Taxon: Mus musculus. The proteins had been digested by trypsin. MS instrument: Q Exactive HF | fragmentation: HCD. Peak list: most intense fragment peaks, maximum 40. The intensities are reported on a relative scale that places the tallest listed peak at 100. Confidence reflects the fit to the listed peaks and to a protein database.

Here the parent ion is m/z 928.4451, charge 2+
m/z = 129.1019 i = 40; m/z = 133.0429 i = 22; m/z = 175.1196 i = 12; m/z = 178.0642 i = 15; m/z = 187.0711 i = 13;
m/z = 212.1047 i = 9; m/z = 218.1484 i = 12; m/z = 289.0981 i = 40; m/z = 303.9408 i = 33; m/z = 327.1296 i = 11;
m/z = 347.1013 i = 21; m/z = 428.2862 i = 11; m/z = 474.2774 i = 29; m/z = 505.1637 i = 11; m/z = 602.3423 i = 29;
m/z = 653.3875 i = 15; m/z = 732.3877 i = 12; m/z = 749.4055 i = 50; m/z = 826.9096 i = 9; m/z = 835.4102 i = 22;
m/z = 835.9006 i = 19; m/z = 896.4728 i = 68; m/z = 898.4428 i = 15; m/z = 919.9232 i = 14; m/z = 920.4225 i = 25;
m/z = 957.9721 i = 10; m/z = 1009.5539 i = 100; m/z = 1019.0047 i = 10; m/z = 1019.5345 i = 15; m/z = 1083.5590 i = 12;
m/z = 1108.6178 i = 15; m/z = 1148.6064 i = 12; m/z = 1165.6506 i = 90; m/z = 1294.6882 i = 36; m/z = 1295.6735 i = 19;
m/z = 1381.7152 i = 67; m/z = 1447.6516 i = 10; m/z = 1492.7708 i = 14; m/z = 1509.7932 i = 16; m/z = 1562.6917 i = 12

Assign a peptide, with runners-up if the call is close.
- GEC[+57.0215]QSEGVLFFQGNRK (99%)

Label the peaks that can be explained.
[(129.1019, "y1-H2O"), (133.0429, "Imm-C(cam)"), (187.0711, "b2"), (289.0981, "int. C[+57.0215]Q"), (347.1013, "b3"), (474.2774, "y4"), (602.3423, "y5"), (732.3877, "y6-NH3"), (749.4055, "y6"), (835.4102, "y14++"), (896.4728, "y7"), (919.9232, "parent-NH3++"), (920.4225, "parent-NH3++ isotope"), (1009.5539, "y8"), (1108.6178, "y9"), (1148.6064, "y10-NH3"), (1165.6506, "y10"), (1294.6882, "y11"), (1381.7152, "y12"), (1492.7708, "y13-NH3"), (1509.7932, "y13")]